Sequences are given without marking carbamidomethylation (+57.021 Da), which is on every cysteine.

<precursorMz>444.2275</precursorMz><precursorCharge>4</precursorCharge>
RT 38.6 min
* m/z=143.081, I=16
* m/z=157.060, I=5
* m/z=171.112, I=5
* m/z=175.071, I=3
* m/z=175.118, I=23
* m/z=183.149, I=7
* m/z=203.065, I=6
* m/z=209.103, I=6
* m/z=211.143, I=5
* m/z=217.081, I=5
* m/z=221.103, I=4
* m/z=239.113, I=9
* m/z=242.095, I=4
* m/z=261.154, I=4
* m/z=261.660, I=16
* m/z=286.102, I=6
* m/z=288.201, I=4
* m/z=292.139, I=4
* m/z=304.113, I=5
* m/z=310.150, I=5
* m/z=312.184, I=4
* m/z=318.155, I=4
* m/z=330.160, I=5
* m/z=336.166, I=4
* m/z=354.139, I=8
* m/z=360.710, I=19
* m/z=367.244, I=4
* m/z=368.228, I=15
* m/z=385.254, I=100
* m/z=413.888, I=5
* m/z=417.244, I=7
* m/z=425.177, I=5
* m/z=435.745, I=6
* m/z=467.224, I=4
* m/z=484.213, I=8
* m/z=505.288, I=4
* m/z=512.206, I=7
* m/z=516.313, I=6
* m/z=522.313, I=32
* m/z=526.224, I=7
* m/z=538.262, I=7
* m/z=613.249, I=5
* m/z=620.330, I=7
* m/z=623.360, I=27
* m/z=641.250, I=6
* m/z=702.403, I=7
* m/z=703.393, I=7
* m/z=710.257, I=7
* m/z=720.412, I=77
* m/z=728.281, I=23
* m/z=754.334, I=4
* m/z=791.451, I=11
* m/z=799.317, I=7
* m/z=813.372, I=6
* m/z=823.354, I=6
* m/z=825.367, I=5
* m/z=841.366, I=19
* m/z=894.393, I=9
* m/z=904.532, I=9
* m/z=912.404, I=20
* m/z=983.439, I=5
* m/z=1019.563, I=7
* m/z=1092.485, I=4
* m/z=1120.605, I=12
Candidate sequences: {"AASDTAHTDLAPTHPIR": "99%"}
Modified residues: none
Chemical formula: C75H120N24O26
Calculated monoisotopic mass: 1772.8806 Da
Precursor error: +0.2 ppm
Bond coverage: 11 of 16
Source protein: 14-3-3 protein epsilon (MEDL_53474, A0A8S3UF93)
Position in protein: 154-170
Species: Mytilus edulis
Ion assignments:
y1 175.118
y2 288.201
y3 385.254
y4 522.313
y4 2+ 261.660
y5 623.360
y5 2+ 312.184
y6 720.412
y6 2+ 360.710
y7 791.451
y8 904.532
y9 1019.563
y10 1120.605
b2 143.081
b10 983.439
y3-H2O 367.244
y3-NH3 368.228
y4-NH3 505.288
y6-H2O 702.403
y11-H2O 2+ 620.330
int. SD-CO 175.071
int. PI-CO 183.149
int. SD 203.065
int. AH 209.103
int. PI 211.143
int. DT 217.081
int. HT-H2O 221.103
int. HT 239.113
int. SDT-H2O 286.102
int. TAH-H2O 292.139
int. SDT 304.113
int. TAH 310.150
int. PTH-H2O 318.155
int. PTH 336.166
int. HTD 354.139
int. DTAH 425.177
int. HTDL 467.224

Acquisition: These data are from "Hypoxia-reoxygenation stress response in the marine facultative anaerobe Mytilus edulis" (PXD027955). Sample origin: Mytilus edulis. Sample details: material: digestive gland mitochondria; extract: phosphoprotein enrichment; treatment: normoxic control. Protein cleavage by trypsin. For these measurements the instrument was Q Exactive.